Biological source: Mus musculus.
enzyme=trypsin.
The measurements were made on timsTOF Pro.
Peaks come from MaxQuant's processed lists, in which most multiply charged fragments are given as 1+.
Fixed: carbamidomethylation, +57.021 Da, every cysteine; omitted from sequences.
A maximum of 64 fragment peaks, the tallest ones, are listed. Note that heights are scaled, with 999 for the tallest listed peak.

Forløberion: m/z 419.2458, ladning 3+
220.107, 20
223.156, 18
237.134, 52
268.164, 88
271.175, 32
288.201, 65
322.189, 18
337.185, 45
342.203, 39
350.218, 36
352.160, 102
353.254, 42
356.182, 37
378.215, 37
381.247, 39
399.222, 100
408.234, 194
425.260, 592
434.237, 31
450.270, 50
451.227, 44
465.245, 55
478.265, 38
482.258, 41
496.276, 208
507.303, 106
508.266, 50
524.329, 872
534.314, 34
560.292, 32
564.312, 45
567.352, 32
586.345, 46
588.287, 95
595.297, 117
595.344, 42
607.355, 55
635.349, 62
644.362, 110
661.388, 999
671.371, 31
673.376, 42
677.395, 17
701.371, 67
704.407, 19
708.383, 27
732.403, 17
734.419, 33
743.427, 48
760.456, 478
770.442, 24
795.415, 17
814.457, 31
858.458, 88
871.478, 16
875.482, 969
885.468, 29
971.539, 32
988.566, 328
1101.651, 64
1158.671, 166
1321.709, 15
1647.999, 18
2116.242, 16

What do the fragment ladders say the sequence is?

Precursor neutral mass is 1254.716 Da (m/z 419.2458, charge state 3+).

y ions: C-terminus first, starting mass water plus a proton (19.018):
y2 288.201: +269.183 = a gap, perhaps L/I + R
y3 425.260: +137.059 = H
y4 524.329: +99.069 = V
y5 661.388: +137.059 = H
y6 760.456: +99.068 = V
y7 875.482: +115.026 = D
y8 988.566: +113.084 = L/I
y9 1101.651: +113.085 = L/I
y10 1158.671: +57.020 = G
What remains between the final y ion and the whole peptide (MH+)? 97.05 = P

b series from the N-terminal end, starting value H+ (1.007):
b? 268.164: +267.157 = residues not identified by this step
b? 381.247: +113.083 = L/I
b? 496.276: +115.029 = D
b? 595.344: +99.068 = V
b? 732.403: +137.059 = H

From these steps alone: PGLLDVHVH[269.183]. Any L could be I.

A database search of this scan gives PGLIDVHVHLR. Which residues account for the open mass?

269.183: LR, 269.185 by calculation
Total: 1254.720 Da calculated, 1254.716 Da from the precursor.

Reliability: secure
Fragment ions: 661.388 = y5 | 875.482 = y7 | 524.329 = y4 | 425.260 = y3 | 760.456 = y6 | 988.566 = y8 | 496.276 = b5 | 408.234 = y3-NH3 | 1158.671 = y10 | 644.362 = y5-NH3 | 507.303 = y4-NH3 | 352.160 = int. DVH | 399.222 = int. GLID | 858.458 = y7-NH3 | 268.164 = b3 | 288.201 = y2 | 1101.651 = y9 | 465.245 = int. IDVH | 237.134 = int. VH | 743.427 = y6-NH3 | 451.227 = int. DVHV | 595.344 = b6 | 353.254 = a4 | 381.247 = b4 | 342.203 = int. LID | 478.265 = b5-H2O | 350.218 = int. VHL | 271.175 = y2-NH3 | 971.539 = y8-NH3 | 567.352 = a6 | 704.407 = a7 | 732.403 = b7